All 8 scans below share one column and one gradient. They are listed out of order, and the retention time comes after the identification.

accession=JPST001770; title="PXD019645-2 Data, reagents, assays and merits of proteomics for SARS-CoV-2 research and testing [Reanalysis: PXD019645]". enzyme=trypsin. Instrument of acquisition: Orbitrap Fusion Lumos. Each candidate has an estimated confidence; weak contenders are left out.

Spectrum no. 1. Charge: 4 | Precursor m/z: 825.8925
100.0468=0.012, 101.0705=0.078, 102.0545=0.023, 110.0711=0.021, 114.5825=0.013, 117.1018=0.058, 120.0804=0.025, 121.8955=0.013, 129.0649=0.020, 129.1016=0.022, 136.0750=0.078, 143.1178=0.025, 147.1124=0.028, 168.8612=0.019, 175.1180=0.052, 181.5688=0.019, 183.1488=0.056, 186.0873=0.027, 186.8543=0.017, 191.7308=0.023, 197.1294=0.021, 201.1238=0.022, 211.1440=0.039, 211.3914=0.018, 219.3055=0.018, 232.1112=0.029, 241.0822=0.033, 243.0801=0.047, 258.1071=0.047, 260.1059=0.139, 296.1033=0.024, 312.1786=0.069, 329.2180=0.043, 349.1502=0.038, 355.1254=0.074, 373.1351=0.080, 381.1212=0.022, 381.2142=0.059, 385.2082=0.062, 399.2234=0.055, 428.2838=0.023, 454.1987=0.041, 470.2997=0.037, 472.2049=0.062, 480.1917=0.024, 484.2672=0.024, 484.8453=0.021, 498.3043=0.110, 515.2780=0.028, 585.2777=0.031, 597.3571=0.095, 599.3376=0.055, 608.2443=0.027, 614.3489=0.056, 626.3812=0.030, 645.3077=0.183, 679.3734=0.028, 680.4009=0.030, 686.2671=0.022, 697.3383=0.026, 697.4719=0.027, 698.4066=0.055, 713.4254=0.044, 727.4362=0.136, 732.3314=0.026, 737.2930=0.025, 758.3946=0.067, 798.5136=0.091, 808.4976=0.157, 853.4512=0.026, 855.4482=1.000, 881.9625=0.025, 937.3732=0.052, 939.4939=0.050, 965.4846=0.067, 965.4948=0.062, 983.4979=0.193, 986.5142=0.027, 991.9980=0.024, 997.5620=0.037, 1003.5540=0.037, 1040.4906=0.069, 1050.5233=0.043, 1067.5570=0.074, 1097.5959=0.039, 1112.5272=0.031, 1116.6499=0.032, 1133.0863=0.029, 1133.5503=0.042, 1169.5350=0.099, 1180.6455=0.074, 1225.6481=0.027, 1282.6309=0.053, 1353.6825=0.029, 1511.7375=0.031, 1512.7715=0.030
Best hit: VC(cam)YGQEEAVGPWYHLSAQEIQPLFGEHR
Confidence in the match: secure
Peak annotations: {"855.4482": "y7", "983.4979": "y8", "645.3077": "y5", "260.1059": "b2", "136.0750": "imm(Y)", "101.0705": "imm(Q)", "312.1786": "y2", "758.3946": "y6", "965.4948": "y8-H2O", "183.1488": "internal PL-CO", "1282.6309": "y22²⁺", "175.1180": "y1", "937.3732": "b8", "258.1071": "internal QE", "211.1440": "internal PL", "349.1502": "internal YGQ", "1511.7375": "y13", "232.1112": "a2", "1353.6825": "y11", "608.2443": "b5", "1225.6481": "y10", "186.0873": "internal GQ", "120.0804": "imm(F)", "737.2930": "b6", "480.1917": "b4", "102.0545": "imm(E)", "201.1238": "internal LS", "381.1212": "internal C(cam)YG", "110.0711": "imm(H)"}
Eluted at 14.1 min

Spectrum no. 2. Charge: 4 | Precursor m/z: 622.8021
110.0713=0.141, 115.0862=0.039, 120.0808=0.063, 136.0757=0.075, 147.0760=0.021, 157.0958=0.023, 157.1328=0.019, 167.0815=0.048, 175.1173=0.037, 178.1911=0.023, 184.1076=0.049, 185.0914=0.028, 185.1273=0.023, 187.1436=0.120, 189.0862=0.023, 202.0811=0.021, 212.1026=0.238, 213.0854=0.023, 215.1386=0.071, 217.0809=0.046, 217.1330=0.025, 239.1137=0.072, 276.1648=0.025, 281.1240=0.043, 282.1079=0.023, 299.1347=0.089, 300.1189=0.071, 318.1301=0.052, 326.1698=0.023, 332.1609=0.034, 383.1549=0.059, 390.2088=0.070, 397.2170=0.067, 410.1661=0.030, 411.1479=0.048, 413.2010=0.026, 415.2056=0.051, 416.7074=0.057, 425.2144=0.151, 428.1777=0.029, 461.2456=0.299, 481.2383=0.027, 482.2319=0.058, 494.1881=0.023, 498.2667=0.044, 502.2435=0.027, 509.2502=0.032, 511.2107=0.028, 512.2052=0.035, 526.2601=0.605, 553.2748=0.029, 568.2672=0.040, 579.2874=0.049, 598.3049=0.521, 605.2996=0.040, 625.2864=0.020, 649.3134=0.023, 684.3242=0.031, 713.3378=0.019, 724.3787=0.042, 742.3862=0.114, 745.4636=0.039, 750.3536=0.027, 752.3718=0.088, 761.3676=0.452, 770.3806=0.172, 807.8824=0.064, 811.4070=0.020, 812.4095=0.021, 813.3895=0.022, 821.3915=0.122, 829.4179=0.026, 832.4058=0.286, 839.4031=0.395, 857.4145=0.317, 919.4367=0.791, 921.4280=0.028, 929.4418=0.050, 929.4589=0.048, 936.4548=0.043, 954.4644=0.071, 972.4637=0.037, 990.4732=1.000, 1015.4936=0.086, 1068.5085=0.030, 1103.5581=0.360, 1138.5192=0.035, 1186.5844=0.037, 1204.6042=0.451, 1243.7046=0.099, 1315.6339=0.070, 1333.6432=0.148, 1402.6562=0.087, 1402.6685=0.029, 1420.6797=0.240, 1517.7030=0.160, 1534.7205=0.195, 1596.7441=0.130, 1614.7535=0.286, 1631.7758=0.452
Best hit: SSLHTPFSPNSETLASAYHANTR
Confidence in the match: secure
Peak annotations: {"990.4732": "y9", "919.4367": "y8", "526.2601": "b5", "598.3049": "y5", "761.3676": "y6", "1631.7758": "y15", "1204.6042": "y11", "839.4031": "b8-H2O", "1103.5581": "y10", "857.4145": "b8", "461.2456": "y4", "832.4058": "y7", "1614.7535": "y15-NH3", "1420.6797": "y13", "212.1026": "internal PN", "1534.7205": "y14", "770.3806": "b7", "1517.7030": "y14-NH3", "425.2144": "b4", "1333.6432": "y12", "110.0713": "imm(H)", "187.1436": "internal TL-CO", "742.3862": "a7", "299.1347": "internal SPN", "752.3718": "b7-H2O", "136.0757": "imm(Y)", "239.1137": "internal HT", "215.1386": "internal TL", "954.4644": "b9", "300.1189": "internal SET-H2O", "1315.6339": "y12-H2O", "390.2088": "y3", "397.2170": "a4", "807.8824": "y15-NH3²⁺", "120.0808": "imm(F)", "416.7074": "y7²⁺", "318.1301": "internal SET", "184.1076": "internal PN-CO", "579.2874": "y21⁴⁺", "167.0815": "internal SP-H2O", "217.0809": "internal SE", "498.2667": "a5", "281.1240": "internal SPN-H2O", "936.4548": "b9-H2O", "605.2996": "b6-H2O", "175.1173": "y1", "1186.5844": "y11-H2O", "972.4637": "y9-H2O", "1138.5192": "b11-NH3", "332.1609": "internal PFS", "1068.5085": "b10", "1402.6685": "y13-H2O", "428.1777": "internal PNSE", "185.0914": "internal SP", "829.4179": "a8", "276.1648": "y2", "157.0958": "internal SP-CO", "185.1273": "internal LA", "189.0862": "internal SE-CO", "202.0811": "internal NS", "147.0760": "a2", "157.1328": "internal LA-CO"}
Eluted at 9.2 min

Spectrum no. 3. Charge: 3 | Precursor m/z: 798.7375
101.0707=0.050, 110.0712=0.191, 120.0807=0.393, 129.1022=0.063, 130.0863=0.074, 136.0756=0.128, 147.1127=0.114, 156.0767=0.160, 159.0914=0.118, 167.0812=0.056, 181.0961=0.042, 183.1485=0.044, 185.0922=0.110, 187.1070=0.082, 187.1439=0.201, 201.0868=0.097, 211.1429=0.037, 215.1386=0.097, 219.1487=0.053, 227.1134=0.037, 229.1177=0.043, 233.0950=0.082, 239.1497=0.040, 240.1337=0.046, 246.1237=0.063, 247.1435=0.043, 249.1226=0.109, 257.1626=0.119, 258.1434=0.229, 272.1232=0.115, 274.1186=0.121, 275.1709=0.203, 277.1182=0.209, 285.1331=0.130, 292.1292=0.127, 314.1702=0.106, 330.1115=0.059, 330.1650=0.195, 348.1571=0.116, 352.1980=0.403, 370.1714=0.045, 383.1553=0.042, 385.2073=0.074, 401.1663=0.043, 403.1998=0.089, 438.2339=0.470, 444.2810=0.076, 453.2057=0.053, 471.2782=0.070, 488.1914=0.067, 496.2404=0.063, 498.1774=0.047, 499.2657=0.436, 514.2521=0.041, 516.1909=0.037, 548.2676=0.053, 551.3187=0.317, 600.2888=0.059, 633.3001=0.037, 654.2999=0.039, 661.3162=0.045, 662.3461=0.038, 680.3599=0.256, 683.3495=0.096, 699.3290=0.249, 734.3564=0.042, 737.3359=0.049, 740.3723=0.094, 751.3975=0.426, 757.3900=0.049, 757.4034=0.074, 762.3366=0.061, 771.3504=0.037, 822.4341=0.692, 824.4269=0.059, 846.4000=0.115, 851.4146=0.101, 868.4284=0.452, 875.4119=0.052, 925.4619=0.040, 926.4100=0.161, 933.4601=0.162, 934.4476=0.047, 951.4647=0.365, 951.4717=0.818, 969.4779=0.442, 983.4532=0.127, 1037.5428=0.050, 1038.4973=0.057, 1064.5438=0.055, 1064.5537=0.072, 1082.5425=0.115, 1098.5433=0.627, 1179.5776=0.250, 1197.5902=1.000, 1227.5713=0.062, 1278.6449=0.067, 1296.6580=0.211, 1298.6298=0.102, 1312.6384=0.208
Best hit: TIHFPSGQTLDVFEAAELYQK
Confidence in the match: secure
Peak annotations: {"1197.5902": "b11", "951.4717": "y8", "822.4341": "y7", "1098.5433": "y9", "438.2339": "y3", "868.4284": "b8", "969.4779": "b9", "499.2657": "b4", "751.3975": "y6", "352.1980": "b3", "120.0807": "imm(F)", "551.3187": "y4", "680.3599": "y5", "1179.5776": "b11-H2O", "258.1434": "y2-NH3", "1296.6580": "b12", "277.1182": "internal FE", "1312.6384": "y11", "275.1709": "y2", "187.1439": "a2", "330.1650": "internal TLD", "110.0712": "imm(H)", "933.4601": "y8-H2O", "285.1331": "internal HF", "136.0756": "imm(Y)", "292.1292": "internal YQ", "257.1626": "y2-H2O", "348.1571": "internal FEA", "272.1232": "internal EAA", "147.1127": "y1", "185.0922": "internal PS", "249.1226": "internal FE-CO", "314.1702": "internal AEL", "215.1386": "b2", "201.0868": "internal EA", "683.3495": "b6", "740.3723": "b7", "385.2073": "internal AAEL", "130.0863": "y1-NH3", "1064.5537": "b10-H2O", "1278.6449": "b12-H2O", "129.1022": "y1-H2O", "167.0812": "internal PS-H2O", "219.1487": "internal VF-CO", "101.0707": "imm(Q)", "934.4476": "y8-NH3", "370.1714": "internal PSGQ", "401.1663": "internal EAAE", "229.1177": "internal LD", "247.1435": "internal VF", "662.3461": "y5-H2O"}
Eluted at 14.8 min

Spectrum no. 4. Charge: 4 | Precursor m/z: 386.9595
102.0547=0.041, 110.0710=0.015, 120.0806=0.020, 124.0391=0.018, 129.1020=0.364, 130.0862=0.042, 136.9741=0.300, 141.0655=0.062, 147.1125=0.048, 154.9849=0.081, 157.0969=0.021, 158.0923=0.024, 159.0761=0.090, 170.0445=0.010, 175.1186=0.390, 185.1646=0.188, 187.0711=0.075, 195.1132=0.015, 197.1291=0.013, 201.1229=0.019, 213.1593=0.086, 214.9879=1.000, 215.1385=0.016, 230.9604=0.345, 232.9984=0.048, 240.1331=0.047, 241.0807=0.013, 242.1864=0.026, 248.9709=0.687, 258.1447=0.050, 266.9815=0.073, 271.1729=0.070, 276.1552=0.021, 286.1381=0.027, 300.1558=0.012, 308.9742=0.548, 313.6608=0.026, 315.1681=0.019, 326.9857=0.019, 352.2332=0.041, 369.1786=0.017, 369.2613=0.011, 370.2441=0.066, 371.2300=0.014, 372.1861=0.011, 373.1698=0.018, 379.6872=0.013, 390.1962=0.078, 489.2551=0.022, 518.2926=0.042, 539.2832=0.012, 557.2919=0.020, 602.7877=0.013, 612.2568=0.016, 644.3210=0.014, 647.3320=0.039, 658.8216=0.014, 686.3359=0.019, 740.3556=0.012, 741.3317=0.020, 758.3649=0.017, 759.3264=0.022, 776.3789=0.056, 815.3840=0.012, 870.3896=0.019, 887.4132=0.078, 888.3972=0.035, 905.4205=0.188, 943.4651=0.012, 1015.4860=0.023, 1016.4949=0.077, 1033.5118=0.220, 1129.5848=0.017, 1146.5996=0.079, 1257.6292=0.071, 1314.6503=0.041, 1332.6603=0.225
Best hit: LVGEIKEEEKNEK
Confidence in the match: secure
Peak annotations: {"129.1020": "y1-H2O", "1332.6603": "y11", "1033.5118": "y8", "905.4205": "y7", "185.1646": "a2", "213.1593": "b2", "1146.5996": "y9", "887.4132": "y7-H2O", "390.1962": "y3", "1016.4949": "y8-NH3", "1257.6292": "y10-H2O", "776.3789": "y6", "258.1447": "y2-H2O", "147.1125": "y1", "130.0862": "y1-NH3", "518.2926": "y4", "1314.6503": "y11-H2O", "102.0547": "imm(E)", "647.3320": "y5", "888.3972": "y7-NH3", "286.1381": "internal VGE", "242.1864": "a3", "276.1552": "y2", "315.1681": "y5-H2O²⁺", "373.1698": "y3-NH3", "758.3649": "y6-H2O", "371.2300": "internal EIK", "379.6872": "y6-H2O²⁺", "300.1558": "internal GEI", "372.1861": "y3-H2O"}
Eluted at 4.5 min

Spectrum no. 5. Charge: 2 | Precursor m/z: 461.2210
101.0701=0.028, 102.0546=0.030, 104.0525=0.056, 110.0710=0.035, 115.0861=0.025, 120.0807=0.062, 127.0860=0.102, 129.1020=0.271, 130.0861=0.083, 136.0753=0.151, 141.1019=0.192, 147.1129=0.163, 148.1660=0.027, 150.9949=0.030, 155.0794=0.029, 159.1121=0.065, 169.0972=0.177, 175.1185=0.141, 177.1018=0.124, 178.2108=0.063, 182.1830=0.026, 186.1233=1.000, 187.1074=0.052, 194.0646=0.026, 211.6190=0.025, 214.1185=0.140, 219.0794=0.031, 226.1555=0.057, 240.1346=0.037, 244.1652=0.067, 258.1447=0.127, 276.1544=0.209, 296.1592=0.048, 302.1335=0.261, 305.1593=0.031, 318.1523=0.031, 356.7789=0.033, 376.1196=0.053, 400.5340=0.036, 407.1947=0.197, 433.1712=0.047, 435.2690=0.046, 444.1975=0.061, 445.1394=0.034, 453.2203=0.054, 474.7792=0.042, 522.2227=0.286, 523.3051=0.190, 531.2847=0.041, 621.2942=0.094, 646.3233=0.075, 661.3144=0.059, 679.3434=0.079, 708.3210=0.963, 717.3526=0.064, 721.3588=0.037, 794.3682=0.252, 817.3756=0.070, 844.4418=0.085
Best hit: NVSVDMEK
Confidence in the match: secure
Peak annotations: {"186.1233": "a2", "708.3210": "y6", "522.2227": "y4", "129.1020": "y1-H2O", "302.1335": "internal SVD", "276.1544": "y2", "407.1947": "y3", "169.0972": "internal VS-H2O", "147.1129": "y1", "214.1185": "b2", "258.1447": "y2-H2O", "621.2942": "y5", "130.0861": "y1-NH3", "159.1121": "internal VS-CO", "104.0525": "imm(M)", "376.1196": "internal DME", "187.1074": "internal VS", "102.0546": "imm(E)"}
Eluted at 5.6 min

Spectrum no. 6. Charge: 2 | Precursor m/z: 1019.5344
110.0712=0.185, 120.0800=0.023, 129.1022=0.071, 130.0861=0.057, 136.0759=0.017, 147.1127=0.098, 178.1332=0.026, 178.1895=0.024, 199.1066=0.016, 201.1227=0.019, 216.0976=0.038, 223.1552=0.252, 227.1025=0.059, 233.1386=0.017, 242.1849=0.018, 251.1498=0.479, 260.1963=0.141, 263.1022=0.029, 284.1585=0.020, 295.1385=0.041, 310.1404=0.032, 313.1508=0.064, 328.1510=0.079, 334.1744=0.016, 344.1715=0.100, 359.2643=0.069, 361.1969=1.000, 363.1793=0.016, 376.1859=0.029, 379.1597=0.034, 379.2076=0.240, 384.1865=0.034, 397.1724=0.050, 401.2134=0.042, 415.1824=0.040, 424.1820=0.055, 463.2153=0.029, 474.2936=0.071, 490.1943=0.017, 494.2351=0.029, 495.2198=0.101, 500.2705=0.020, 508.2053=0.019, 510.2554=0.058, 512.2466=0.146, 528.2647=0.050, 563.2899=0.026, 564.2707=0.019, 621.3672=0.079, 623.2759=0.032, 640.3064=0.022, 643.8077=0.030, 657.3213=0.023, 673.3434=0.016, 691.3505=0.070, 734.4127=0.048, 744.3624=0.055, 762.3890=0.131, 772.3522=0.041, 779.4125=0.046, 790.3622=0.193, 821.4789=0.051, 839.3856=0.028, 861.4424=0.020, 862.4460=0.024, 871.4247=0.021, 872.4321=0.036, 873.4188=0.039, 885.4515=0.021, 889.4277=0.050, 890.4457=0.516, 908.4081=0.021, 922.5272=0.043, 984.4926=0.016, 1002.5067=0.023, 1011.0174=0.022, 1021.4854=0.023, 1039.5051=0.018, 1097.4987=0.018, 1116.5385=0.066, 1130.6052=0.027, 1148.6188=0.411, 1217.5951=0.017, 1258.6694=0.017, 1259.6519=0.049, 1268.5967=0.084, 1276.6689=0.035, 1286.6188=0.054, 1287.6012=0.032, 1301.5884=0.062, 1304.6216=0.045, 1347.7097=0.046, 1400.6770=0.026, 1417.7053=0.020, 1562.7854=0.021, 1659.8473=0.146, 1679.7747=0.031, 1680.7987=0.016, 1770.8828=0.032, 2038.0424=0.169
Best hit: HLQPSQAQPETSIFDVLK
Confidence in the match: secure
Peak annotations: {"361.1969": "b3-H2O", "890.4457": "b8", "251.1498": "b2", "1148.6188": "y10", "223.1552": "a2", "379.2076": "b3", "110.0712": "imm(H)", "1659.8473": "y15", "512.2466": "internal PSQAQ", "260.1963": "y2", "762.3890": "b7", "147.1127": "y1", "328.1510": "internal PET", "621.3672": "y5", "129.1022": "y1-H2O", "474.2936": "y4", "691.3505": "b6", "359.2643": "y3", "1116.5385": "b10", "313.1508": "internal QPS", "227.1025": "internal PE", "130.0861": "y1-NH3", "1286.6188": "b12-H2O", "821.4789": "y7", "528.2647": "internal PETSI", "1259.6519": "y11-NH3", "1347.7097": "y12", "1304.6216": "b12", "922.5272": "y8", "295.1385": "internal QPS-H2O", "415.1824": "internal PETS", "873.4188": "b8-NH3", "216.0976": "internal SQ", "872.4321": "b8-H2O", "1276.6689": "y11", "384.1865": "internal PSQA", "1770.8828": "y16-NH3", "1287.6012": "b12-NH3", "310.1404": "internal PET-H2O", "643.8077": "b12-H2O²⁺", "376.1859": "internal IFD", "463.2153": "internal SIFD", "263.1022": "internal FD", "1130.6052": "y10-H2O", "1400.6770": "b13-NH3", "563.2899": "b5", "862.4460": "a8", "120.0800": "imm(F)", "1011.0174": "prec-NH3²⁺", "885.4515": "y16-H2O²⁺", "1562.7854": "y14", "1417.7053": "b13", "201.1227": "internal SI", "242.1849": "y2-H2O", "1217.5951": "b11", "1258.6694": "y11-H2O", "233.1386": "b2-H2O", "199.1066": "internal PE-CO", "673.3434": "b6-H2O"}
Eluted at 12.8 min

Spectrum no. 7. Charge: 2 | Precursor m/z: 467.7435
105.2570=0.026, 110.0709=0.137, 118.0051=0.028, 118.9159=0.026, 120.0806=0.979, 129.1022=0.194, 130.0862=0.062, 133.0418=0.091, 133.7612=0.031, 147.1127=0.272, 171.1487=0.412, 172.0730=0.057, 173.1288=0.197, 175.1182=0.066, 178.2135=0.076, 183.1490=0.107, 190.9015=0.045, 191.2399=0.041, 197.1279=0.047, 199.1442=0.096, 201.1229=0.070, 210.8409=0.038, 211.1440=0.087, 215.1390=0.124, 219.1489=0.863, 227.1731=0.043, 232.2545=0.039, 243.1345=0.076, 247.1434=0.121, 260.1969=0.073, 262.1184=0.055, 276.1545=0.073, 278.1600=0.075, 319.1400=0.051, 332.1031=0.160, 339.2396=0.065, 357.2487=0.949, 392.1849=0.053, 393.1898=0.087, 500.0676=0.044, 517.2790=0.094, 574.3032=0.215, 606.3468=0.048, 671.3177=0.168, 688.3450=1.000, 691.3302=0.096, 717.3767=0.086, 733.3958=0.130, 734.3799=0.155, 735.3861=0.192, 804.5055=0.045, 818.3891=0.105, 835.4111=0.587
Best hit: VFNGC(cam)PLK
Confidence in the match: secure
Peak annotations: {"688.3450": "y6", "120.0806": "imm(F)", "357.2487": "y3", "219.1489": "a2", "835.4111": "y7", "147.1127": "y1", "574.3032": "y5", "129.1022": "y1-H2O", "671.3177": "y6-NH3", "332.1031": "internal NGC(cam)", "247.1434": "b2", "183.1490": "internal PL-CO", "818.3891": "y7-NH3", "517.2790": "y4", "133.0418": "imm(C(cam))", "211.1440": "internal PL", "260.1969": "y2", "339.2396": "y3-H2O", "130.0862": "y1-NH3", "172.0730": "internal NG", "262.1184": "internal FN", "319.1400": "internal FNG"}
Eluted at 6.9 min

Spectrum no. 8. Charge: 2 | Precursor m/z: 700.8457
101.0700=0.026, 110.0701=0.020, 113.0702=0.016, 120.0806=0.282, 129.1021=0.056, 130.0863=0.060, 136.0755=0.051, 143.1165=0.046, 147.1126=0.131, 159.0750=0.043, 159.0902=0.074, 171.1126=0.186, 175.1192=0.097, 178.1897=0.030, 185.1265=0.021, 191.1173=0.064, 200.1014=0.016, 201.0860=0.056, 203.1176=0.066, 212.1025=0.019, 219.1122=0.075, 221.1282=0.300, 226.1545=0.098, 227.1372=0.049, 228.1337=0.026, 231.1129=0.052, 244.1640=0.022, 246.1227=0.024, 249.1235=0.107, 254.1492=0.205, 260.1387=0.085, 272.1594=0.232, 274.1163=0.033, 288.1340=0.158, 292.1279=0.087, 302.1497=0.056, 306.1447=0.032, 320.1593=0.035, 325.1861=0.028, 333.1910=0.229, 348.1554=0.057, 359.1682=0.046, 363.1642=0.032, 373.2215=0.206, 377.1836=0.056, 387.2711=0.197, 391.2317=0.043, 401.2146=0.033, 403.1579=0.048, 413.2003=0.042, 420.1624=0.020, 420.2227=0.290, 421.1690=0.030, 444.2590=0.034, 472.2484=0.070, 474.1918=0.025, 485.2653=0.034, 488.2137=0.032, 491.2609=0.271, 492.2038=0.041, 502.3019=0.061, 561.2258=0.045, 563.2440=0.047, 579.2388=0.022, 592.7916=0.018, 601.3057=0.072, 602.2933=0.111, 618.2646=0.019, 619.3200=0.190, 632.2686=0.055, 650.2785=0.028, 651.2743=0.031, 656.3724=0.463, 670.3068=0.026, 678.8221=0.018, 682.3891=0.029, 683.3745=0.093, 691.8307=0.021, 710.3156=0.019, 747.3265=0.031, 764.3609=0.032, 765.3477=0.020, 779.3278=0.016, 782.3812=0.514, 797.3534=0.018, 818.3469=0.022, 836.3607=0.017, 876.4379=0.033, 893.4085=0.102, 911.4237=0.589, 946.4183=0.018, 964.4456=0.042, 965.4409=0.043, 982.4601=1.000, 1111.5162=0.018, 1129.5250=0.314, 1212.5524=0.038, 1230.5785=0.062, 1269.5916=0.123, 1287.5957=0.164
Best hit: LGTFAEYQASWK
Confidence in the match: secure
Peak annotations: {"982.4601": "y8", "911.4237": "y7", "1129.5250": "y9", "221.1282": "internal TF-CO", "420.2227": "y3", "120.0806": "imm(F)", "491.2609": "y4", "272.1594": "b3", "333.1910": "y2", "254.1492": "b3-H2O", "171.1126": "b2", "1287.5957": "y11", "288.1340": "internal GTF-H2O", "147.1126": "y1", "1269.5916": "y11-H2O", "602.2933": "y5-NH3", "249.1235": "internal TF", "893.4085": "b8-NH3", "292.1279": "internal YQ", "219.1122": "internal FA", "159.0902": "imm(W)", "191.1173": "internal FA-CO", "1230.5785": "y10", "130.0863": "y1-NH3", "348.1554": "internal FAE", "201.0860": "internal AE", "377.1836": "internal GTFA", "302.1497": "internal TFA-H2O", "129.1021": "y1-H2O", "231.1129": "internal TF-H2O", "136.0755": "imm(Y)", "403.1579": "internal EYQ-H2O", "143.1165": "a2", "159.0750": "internal GT", "965.4409": "y8-NH3", "964.4456": "b9-NH3", "320.1593": "internal TFA", "401.2146": "b4-H2O", "274.1163": "internal SW", "764.3609": "b7-H2O", "306.1447": "internal GTF", "363.1642": "internal YQA", "421.1690": "internal EYQ", "101.0700": "imm(Q)", "246.1227": "internal SW-CO", "244.1640": "a3", "765.3477": "y6-NH3", "1111.5162": "y9-H2O", "200.1014": "internal QA"}
Eluted at 11.1 min